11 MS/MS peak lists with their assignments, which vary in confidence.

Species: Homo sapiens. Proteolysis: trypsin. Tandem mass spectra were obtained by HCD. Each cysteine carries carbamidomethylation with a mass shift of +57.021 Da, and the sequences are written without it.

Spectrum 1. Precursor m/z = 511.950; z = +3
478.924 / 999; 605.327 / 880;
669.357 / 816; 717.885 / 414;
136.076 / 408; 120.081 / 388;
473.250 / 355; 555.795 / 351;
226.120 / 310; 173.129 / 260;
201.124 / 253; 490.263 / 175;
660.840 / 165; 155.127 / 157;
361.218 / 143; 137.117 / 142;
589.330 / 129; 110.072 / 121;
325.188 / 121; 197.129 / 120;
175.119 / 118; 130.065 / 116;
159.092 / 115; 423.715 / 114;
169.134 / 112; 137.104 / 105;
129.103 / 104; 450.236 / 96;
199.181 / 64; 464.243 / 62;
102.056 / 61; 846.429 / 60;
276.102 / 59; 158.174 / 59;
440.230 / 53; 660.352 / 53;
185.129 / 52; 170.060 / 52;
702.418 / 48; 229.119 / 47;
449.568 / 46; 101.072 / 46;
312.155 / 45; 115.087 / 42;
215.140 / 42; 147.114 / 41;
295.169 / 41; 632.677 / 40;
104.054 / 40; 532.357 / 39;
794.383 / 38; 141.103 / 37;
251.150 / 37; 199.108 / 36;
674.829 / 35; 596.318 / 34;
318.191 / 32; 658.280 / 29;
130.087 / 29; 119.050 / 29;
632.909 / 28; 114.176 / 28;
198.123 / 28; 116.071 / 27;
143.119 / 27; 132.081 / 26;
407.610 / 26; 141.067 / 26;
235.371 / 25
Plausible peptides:
* [Acetyl]-GPKVERDQAAKHR (likely, 80%)
* none of these (long shot, 20%)
Annotated peaks:
  605.327 y10^2
  555.795 y9^2
  110.072 immonium H
  325.188 b3
  175.119 y1
  102.056 immonium E
  101.072 immonium Q
  596.318 y10-H2O^2

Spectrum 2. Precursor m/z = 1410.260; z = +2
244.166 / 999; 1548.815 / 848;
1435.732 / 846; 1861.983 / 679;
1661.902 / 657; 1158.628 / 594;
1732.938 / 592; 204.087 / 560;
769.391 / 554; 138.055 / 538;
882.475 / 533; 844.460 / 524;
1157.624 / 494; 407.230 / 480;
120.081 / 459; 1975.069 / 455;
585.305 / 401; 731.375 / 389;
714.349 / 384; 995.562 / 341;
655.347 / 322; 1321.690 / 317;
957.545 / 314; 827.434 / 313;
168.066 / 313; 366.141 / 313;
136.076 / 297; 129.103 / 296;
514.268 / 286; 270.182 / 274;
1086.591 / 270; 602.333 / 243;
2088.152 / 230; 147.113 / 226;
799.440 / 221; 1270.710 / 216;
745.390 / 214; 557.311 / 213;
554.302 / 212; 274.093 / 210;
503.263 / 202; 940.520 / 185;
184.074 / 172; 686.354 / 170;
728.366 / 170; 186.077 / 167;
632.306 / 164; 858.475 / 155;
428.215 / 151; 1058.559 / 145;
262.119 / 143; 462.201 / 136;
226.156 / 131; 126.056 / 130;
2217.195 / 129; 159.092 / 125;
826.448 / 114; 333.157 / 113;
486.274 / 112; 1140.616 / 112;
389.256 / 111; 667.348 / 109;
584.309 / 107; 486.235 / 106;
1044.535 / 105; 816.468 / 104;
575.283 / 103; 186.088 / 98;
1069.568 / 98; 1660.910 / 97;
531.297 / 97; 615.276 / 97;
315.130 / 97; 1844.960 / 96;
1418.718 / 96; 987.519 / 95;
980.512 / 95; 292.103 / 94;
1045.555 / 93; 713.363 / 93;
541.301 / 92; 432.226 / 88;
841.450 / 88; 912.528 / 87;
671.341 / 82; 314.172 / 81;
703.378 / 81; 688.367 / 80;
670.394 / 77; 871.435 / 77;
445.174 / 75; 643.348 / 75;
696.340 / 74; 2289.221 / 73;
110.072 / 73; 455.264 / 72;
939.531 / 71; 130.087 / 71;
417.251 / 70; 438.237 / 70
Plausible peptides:
* VGLFNAELLEALLNYYILNTFYPK at M+1 (very likely, 90%)
Annotated peaks:
  244.166 y2
  1548.815 y12
  1435.732 y11
  1861.983 y15
  1661.902 y13
  1158.628 y9
  1732.938 y14
  769.391 y6
  882.475 y7
  844.460 b8
  1157.624 b11
  407.230 y3
  120.081 immonium F
  1975.069 y16
  585.305 b6-NH3
  731.375 b7
  714.349 b7-NH3
  995.562 y8
  655.347 y5
  1321.690 y10
  957.545 b9
  827.434 b8-NH3
  136.076 immonium Y
  129.103 a2
  514.268 b5-NH3
  270.182 b3
  1086.591 b10
  602.333 b6
  2088.152 y17
  147.113 y1
  1270.710 b12
  554.302 y4
  940.520 b9-NH3
  428.215 internal-NAEL
  262.119 internal-FN
  462.201 internal-FNAE
  226.156 y2-H2O
  2217.195 y18
  826.448 b8-H2O
  333.157 internal-FNA
  389.256 a4
  816.468 a8
  186.088 internal-NA
  1069.568 b10-NH3
  1660.910 b15
  531.297 b5
  315.130 internal-NAE
  1844.960 y15-NH3
  1418.718 y11-NH3
  713.363 b7-H2O
  432.226 internal-GLFN
  314.172 internal-AEL
  703.378 a7
  939.531 b9-H2O
  130.087 y1-NH3
  417.251 b4

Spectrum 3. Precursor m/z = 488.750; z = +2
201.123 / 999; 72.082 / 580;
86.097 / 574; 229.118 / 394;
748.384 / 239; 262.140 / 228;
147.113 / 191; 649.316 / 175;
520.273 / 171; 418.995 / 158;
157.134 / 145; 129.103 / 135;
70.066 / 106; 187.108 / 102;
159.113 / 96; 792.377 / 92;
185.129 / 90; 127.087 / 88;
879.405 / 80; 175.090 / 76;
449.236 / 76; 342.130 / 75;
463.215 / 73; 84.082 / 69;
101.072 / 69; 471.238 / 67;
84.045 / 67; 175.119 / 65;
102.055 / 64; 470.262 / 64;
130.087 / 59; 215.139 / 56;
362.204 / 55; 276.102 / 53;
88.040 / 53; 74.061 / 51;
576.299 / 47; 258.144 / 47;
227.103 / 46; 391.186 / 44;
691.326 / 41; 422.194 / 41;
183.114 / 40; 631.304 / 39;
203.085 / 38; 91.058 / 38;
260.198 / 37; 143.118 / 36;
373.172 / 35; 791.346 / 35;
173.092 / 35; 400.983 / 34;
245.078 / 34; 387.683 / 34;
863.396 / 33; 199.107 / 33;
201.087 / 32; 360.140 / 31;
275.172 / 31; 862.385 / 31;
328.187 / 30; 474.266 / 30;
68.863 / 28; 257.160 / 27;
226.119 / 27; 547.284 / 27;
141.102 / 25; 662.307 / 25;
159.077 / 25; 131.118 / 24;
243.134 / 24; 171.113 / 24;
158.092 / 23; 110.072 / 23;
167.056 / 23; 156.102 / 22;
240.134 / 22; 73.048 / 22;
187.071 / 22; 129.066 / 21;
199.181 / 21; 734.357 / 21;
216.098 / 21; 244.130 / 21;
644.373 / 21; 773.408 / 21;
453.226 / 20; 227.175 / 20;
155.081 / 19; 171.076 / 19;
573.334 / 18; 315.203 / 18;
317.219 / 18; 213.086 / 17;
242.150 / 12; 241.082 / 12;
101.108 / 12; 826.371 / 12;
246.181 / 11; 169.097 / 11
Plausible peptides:
* DIVEASSQK (near certain, 99%)
Annotated peaks:
  201.123 a2
  72.082 immonium V
  86.097 immonium L/I
  229.118 b2
  748.384 y7
  147.113 y1
  649.316 y6
  520.273 y5
  129.103 y1-H2O
  449.236 y4
  84.082 immonium K-NH3
  101.072 immonium Q
  84.045 immonium E-H2O
  102.055 immonium E
  130.087 y1-NH3
  362.204 y3
  88.040 a1
  258.144 y2-NH3
  631.304 y6-H2O
  173.092 internal-EA-CO
  201.087 internal-EA
  275.172 y2
  328.187 b3
  257.160 y2-H2O
  159.077 internal-AS
  216.098 internal-SQ
  101.108 immonium K

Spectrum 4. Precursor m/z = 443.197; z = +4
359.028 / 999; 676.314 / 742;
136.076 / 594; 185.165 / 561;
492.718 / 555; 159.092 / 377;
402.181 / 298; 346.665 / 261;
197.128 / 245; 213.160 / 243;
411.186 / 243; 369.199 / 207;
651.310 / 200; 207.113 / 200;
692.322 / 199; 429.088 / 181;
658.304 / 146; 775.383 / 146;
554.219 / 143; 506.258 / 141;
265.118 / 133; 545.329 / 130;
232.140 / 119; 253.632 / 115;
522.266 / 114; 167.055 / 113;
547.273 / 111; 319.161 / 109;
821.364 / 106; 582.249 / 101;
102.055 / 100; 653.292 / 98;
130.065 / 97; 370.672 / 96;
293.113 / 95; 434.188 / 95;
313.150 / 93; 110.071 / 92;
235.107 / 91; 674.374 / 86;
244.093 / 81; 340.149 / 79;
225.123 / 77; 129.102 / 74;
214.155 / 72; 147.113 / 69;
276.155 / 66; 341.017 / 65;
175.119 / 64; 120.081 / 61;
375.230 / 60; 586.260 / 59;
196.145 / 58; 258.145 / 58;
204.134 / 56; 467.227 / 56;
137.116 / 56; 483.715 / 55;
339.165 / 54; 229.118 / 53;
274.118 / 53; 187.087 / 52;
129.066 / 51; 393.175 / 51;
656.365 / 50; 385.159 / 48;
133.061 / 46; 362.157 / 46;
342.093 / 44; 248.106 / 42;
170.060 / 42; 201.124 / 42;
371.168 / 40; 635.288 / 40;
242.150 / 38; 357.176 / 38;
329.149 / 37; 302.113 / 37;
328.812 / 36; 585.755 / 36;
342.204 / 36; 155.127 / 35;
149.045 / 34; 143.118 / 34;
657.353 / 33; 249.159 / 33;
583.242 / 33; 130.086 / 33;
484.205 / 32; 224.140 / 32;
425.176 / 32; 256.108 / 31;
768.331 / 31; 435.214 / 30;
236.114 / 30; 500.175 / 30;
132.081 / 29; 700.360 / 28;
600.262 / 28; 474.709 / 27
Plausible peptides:
* QIDQN[Deamidated]WYEGEHHGR (very likely, 90%)
* QIDQ[Deamidated]NWYEGEHHGR (long shot, 10%)
Localization is not certain.
Annotated peaks (top candidate):
  136.076 immonium Y
  492.718 y8^2
  159.092 immonium W
  402.181 y7-H2O^2
  346.665 y6^2
  411.186 y7^2
  369.199 y3
  692.322 y6
  506.258 y4
  232.140 y2
  253.632 y4^2
  821.364 y7
  582.249 b5-H2O
  102.055 immonium E
  110.071 immonium H
  340.149 b3-NH3
  225.123 b2-NH3
  214.155 a2
  175.119 y1
  467.227 b4-H2O
  483.715 y8-H2O^2
  339.165 b3-H2O
  242.150 b2
  357.176 b3
  329.149 y8^3 M+1
  328.812 y8^3
  585.755 y9^2
  484.205 y8-NH3^2
  224.140 b2-H2O
  768.331 b6-H2O
  600.262 b5

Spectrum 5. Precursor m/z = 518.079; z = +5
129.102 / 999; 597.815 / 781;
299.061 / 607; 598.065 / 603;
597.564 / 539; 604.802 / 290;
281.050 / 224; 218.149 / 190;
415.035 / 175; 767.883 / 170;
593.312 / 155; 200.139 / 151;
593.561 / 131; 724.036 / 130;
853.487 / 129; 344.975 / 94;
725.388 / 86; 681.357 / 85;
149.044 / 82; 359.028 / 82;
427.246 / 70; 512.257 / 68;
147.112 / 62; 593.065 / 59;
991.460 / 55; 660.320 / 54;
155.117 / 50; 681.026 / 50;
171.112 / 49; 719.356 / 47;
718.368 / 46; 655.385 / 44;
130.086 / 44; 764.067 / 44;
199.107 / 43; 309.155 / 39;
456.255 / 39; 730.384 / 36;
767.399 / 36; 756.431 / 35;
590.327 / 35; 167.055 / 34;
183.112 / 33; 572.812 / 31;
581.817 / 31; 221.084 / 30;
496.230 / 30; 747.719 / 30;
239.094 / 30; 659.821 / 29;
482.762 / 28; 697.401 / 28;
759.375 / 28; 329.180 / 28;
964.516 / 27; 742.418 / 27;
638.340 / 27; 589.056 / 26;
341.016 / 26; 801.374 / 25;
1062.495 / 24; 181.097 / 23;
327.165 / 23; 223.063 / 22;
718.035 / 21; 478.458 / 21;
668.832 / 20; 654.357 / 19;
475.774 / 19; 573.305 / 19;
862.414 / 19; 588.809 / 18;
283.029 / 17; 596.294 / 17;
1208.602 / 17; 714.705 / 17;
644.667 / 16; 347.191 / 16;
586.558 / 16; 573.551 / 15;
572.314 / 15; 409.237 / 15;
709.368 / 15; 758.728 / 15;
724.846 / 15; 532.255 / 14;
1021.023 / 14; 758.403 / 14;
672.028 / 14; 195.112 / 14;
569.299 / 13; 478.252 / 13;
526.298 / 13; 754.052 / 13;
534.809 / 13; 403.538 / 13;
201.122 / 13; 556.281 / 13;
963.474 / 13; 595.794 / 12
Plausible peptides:
* AKPTTRPTAKPTQPGPRPGGNEEAK (near certain, 99%)
Annotated peaks:
  129.102 y1-H2O
  604.802 y12^2
  218.149 y2
  767.883 y15^2
  200.139 b2
  853.487 b8
  427.246 b8^2
  512.257 y15^3
  147.112 y1
  660.320 y13-NH3^2
  719.356 y14^2
  655.385 b6
  130.086 y1-NH3
  764.067 y22^3
  309.155 internal-PTQ-H2O
  456.255 internal-PTTR
  730.384 y21^3
  183.112 b2-NH3
  659.821 y13-H2O^2
  759.375 y15-NH3^2
  329.180 y3-H2O
  801.374 y8
  327.165 internal-PTQ
  668.832 y13^2
  654.357 internal-PTTRPT
  596.294 y12-NH3^2
  1208.602 y12
  644.667 y19^3
  347.191 y3
  478.252 y23^5
  403.538 y12^3
  201.122 y2-NH3
  556.281 y11^2
  595.794 y12-H2O^2

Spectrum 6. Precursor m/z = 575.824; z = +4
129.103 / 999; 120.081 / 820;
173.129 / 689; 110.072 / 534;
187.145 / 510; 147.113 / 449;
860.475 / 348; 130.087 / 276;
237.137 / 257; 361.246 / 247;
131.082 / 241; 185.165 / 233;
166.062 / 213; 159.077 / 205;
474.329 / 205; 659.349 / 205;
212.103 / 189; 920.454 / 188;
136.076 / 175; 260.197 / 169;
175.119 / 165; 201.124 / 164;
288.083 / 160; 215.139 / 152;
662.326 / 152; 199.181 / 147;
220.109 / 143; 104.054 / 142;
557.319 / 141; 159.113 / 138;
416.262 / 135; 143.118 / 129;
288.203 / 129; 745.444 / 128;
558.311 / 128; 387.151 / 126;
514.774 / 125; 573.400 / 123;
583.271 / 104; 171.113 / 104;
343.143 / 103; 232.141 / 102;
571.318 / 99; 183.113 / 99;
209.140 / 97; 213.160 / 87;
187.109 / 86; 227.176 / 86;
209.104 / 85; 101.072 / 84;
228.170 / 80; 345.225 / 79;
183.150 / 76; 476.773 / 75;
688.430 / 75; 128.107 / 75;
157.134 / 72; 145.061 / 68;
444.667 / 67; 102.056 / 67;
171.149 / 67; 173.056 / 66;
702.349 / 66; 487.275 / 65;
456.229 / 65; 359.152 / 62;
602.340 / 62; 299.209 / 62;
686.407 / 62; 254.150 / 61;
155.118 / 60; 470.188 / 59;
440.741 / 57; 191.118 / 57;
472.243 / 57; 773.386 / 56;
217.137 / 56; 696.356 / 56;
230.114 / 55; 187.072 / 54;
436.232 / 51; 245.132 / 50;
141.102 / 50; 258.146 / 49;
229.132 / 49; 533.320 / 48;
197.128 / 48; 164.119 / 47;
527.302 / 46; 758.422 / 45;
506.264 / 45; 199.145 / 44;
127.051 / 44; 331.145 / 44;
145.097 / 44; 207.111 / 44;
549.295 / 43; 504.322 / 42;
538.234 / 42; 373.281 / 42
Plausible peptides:
* KVAGMAKPNMIISVN[Deamidated]GDVITIK (near certain, 99%)
Annotated peaks:
  129.103 y1-H2O
  147.113 y1
  860.475 y8
  130.087 y1-NH3
  361.246 y3
  474.329 y4
  260.197 y2
  288.083 internal-N[Deamidated]GD
  104.054 immonium M
  745.444 y7
  558.311 b6
  387.151 internal-VN[Deamidated]GD
  514.774 b10^2
  573.400 y5
  343.143 internal-PNM
  571.318 b11^2
  228.170 b2
  688.430 y6
  487.275 b5
  456.229 internal-PNMI
  299.209 b3
  686.407 b7
  440.741 b9-NH3^2
  141.102 b3-H2O^2
  506.264 b10-NH3^2
  331.145 internal-AGMA

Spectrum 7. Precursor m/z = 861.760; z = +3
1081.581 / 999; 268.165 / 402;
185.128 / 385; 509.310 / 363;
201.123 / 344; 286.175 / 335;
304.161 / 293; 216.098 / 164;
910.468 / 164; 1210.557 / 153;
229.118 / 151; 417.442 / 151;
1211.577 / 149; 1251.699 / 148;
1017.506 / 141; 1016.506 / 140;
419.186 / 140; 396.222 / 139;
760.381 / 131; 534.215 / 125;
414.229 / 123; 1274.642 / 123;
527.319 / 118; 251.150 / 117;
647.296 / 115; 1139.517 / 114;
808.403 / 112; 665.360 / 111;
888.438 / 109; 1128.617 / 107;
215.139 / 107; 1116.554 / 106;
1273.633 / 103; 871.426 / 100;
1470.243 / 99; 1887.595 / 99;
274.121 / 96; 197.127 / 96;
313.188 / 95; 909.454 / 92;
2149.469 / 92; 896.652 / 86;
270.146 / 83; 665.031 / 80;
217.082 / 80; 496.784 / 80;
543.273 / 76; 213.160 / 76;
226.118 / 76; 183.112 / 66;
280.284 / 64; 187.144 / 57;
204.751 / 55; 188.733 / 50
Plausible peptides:
* IHSEVVEDTEAVSAVQQLLDDER at M+1 (very likely, 90%)
Annotated peaks:
  304.161 y2
  1210.557 b11
  1017.506 y8 M+1
  1016.506 y8
  419.186 y3
  760.381 y6
  534.215 y4
  1274.642 y11 M+1
  251.150 b2
  647.296 y5
  1139.517 b10
  665.360 b6
  888.438 y7
  1273.633 y11

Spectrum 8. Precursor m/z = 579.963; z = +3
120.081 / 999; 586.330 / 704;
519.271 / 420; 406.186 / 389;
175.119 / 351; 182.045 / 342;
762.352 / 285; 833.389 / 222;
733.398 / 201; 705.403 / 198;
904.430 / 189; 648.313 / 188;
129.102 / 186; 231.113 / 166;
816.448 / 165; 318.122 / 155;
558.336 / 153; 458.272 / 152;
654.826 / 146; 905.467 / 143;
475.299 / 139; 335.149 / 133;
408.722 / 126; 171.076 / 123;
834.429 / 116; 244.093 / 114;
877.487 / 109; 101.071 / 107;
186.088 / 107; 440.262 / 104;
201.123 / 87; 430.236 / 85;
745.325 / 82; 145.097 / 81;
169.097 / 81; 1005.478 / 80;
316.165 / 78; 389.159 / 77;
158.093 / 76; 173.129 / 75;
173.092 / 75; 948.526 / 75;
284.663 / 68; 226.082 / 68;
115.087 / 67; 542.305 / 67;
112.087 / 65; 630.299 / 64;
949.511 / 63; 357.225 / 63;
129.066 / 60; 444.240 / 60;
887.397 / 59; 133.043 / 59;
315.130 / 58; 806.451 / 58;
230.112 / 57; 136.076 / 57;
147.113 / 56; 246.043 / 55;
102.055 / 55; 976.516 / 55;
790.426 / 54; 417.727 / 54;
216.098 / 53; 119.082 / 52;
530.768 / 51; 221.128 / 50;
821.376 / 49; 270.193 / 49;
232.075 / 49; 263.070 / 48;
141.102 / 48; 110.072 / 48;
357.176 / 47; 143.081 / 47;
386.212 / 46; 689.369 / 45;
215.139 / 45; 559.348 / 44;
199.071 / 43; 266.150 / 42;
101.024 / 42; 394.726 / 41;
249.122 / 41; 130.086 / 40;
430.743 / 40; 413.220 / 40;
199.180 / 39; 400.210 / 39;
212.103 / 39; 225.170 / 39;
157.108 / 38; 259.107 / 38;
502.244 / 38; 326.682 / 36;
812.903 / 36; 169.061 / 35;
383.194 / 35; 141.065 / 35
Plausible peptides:
* RLSTQFTAANELACR (near certain, 99%)
Annotated peaks:
  120.081 immonium F
  586.330 b5
  519.271 y4
  406.186 y3
  175.119 y1
  762.352 y6
  833.389 y7
  733.398 b6
  705.403 a6
  904.430 y8
  648.313 y5
  231.113 internal-FT-H2O
  318.122 y2-NH3
  558.336 a5
  458.272 b4
  335.149 y2
  408.722 b7-H2O^2
  244.093 internal-NE
  101.071 immonium Q
  186.088 internal-AN
  440.262 b4-H2O
  201.123 internal-LS
  745.325 y6-NH3
  145.097 internal-TA-CO
  1005.478 y9
  389.159 y3-NH3
  158.093 y1-NH3
  173.129 internal-LS-CO
  173.092 internal-TA
  948.526 a9
  284.663 b5-H2O^2
  226.082 internal-NE-H2O
  115.087 internal-AA-CO
  112.087 immonium R-NH3
  630.299 y5-H2O
  357.225 b3
  444.240 b8-H2O^2
  887.397 y8-NH3
  133.043 immonium C(cam)
  315.130 internal-ANE
  230.112 internal-TQ
  102.055 immonium E
  976.516 b9
  417.727 b7^2
  216.098 internal-NE-CO
  221.128 b4-NH3^2
  270.193 b2
  232.075 internal-AC
  357.176 internal-NEL
  143.081 internal-AA
  249.122 internal-FT
  212.103 internal-TQ-H2O
  157.108 y1-H2O
  502.244 y4-NH3

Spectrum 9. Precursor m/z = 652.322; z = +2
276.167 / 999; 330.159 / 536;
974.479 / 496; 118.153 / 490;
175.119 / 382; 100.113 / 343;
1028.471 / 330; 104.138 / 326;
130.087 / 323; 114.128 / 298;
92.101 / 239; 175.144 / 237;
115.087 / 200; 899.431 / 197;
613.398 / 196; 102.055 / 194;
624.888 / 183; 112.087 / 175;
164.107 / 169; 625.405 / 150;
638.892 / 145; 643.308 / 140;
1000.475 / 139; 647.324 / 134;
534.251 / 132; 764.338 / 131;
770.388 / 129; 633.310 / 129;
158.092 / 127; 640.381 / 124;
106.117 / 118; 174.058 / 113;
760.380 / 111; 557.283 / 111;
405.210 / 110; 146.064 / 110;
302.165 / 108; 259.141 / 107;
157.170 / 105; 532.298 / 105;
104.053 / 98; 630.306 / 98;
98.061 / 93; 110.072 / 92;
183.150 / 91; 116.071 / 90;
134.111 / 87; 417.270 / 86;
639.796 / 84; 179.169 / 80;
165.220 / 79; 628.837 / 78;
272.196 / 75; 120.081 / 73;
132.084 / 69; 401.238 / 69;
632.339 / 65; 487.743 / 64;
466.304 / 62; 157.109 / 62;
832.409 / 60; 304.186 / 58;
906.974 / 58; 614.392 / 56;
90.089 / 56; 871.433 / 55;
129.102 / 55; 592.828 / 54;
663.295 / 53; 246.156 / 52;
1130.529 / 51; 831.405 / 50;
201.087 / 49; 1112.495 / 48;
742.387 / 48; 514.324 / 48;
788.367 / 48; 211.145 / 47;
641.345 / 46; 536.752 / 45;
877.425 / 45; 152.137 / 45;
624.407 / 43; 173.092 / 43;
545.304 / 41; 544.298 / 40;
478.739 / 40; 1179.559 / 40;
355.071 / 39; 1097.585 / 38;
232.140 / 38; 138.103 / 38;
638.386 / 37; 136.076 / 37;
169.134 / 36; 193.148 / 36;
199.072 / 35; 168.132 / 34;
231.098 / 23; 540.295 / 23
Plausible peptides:
* [Acetyl]-MRPLTEEETR (near certain, 99%)
Annotated peaks:
  276.167 y2
  330.159 b2
  974.479 y8
  175.119 y1
  1028.471 b8
  899.431 b7
  102.055 immonium E
  112.087 immonium R-NH3
  643.308 precursor-H2O^2
  1000.475 a8
  534.251 y4
  764.338 y6
  770.388 b6
  158.092 y1-NH3
  174.058 b1
  557.283 y9-NH3^2
  405.210 y3
  146.064 a1
  302.165 a2
  259.141 y2-NH3
  104.053 immonium M
  487.743 y8^2
  157.109 y1-H2O
  871.433 a7
  663.295 y5
  1112.495 b9-NH3
  742.387 a6
  641.345 b5
  877.425 y7
  478.739 y8-H2O^2
  540.295 b4

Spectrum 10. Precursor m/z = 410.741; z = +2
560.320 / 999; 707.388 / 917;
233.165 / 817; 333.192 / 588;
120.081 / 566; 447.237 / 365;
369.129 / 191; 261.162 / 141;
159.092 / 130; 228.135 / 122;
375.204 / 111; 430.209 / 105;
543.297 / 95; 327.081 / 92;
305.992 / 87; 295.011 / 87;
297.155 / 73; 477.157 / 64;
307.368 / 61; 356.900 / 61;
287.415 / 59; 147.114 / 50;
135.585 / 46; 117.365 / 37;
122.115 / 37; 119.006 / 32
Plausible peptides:
* IFLNWK (likely, 70%)
* IFINWK (long shot, 30%)
The I/L forms fit the peaks equally well.
Annotated peaks (top candidate):
  560.320 y4
  707.388 y5
  233.165 a2
  333.192 y2
  120.081 immonium F
  447.237 y3
  261.162 b2
  159.092 immonium W
  228.135 internal-LN
  375.204 internal-FLN
  430.209 y3-NH3
  543.297 y4-NH3
  147.114 y1

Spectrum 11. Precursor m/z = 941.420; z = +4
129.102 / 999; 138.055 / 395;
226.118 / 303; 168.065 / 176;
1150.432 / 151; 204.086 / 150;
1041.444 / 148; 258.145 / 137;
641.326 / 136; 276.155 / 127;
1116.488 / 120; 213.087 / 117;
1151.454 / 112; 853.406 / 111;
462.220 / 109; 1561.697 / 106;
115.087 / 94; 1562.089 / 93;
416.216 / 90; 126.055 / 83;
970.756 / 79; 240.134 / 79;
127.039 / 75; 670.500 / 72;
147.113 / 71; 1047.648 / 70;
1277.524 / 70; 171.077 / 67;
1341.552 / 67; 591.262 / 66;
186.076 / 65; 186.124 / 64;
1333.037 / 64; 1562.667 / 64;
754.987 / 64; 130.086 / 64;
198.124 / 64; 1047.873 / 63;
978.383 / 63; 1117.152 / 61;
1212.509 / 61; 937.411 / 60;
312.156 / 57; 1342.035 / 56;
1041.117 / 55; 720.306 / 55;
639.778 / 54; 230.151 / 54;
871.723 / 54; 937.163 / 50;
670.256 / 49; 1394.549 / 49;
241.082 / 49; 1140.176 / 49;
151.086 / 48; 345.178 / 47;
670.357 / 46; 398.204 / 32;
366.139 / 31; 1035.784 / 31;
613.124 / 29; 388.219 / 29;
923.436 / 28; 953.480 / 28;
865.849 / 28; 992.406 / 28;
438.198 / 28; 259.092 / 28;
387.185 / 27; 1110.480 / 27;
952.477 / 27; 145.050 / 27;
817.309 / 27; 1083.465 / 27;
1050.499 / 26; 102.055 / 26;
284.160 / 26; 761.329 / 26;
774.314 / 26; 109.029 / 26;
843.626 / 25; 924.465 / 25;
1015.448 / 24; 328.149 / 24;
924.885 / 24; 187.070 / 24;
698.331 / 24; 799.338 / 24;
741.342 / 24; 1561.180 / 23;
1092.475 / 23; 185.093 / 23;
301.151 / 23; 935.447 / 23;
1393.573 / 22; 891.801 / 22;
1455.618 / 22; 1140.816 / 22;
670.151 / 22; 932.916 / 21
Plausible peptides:
* KTDAPQPDVKEEEEEKEEEKDKGDEEEEGEEK at M+1 (very likely, 90%)
Annotated peaks:
  129.102 y1-H2O
  1150.432 y10
  1041.444 y26^3 M+1
  258.145 y2-H2O
  641.326 b6
  276.155 y2
  853.406 b8
  462.220 y4
  416.216 b4
  147.113 y1
  1341.552 y22^2
  591.262 y5
  1333.037 y22-NH3^2
  130.086 y1-NH3
  978.383 y8
  1212.509 y20^2
  937.411 y23^3
  312.156 internal-PDV
  1041.117 y26^3
  720.306 y6
  639.778 y11^2
  230.151 b2
  345.178 b3
  398.204 b4-H2O
  388.219 a4
  953.480 b9 M+1
  438.198 internal-PQPD
  387.185 y3-H2O
  952.477 b9
  1083.465 y18^2
  102.055 immonium E
  761.329 y13^2
  328.149 b3-NH3
  1561.180 y26^2
  301.151 internal-DKG
  935.447 b9-NH3
  1393.573 y12